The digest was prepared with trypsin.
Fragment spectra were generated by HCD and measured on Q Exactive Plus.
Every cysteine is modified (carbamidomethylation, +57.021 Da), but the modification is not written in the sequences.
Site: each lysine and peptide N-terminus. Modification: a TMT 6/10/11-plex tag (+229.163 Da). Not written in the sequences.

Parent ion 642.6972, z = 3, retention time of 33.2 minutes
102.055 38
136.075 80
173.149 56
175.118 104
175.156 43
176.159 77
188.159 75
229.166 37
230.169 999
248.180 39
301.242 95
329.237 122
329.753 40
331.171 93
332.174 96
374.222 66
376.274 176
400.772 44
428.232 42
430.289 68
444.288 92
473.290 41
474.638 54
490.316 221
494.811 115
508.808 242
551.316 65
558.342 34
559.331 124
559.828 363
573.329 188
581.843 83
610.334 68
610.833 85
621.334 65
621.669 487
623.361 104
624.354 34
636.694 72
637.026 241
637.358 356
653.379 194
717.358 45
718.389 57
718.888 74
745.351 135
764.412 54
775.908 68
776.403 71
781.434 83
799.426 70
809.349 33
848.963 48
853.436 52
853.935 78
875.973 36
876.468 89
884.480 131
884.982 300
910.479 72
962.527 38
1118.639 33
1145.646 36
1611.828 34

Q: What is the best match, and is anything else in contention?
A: VKNSEEQYNK
Posterior probability: 0.99

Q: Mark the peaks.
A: cleaved tag (230.169), b7 2+ (637.358), b5 2+ (508.808), precursor-NH3 3+ (637.026), y2 (490.316), y3 (653.379), b6 2+ (573.329), y1 (376.274), b1 (329.237), a1 (301.242), b4 2+ (444.288), y4 (781.434), immonium Y (136.075), b8 2+ (718.888), precursor-H2O 3+ (636.694), y5 (910.479), b9 2+ isotope (776.403), y9 2+ (799.426), b9 2+ (775.908), y4-NH3 (764.412), b3 2+ (400.772), y2-NH3 (473.290), immonium E (102.055), b6 (1145.646)

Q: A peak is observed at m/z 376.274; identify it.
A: The peak at m/z 376.274 belongs to y1, i.e. the last residue (K), charge 1+.

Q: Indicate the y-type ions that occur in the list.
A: y1, y2, y3, y4, y5 and y9.

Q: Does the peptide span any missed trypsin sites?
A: 1 missed: after K2.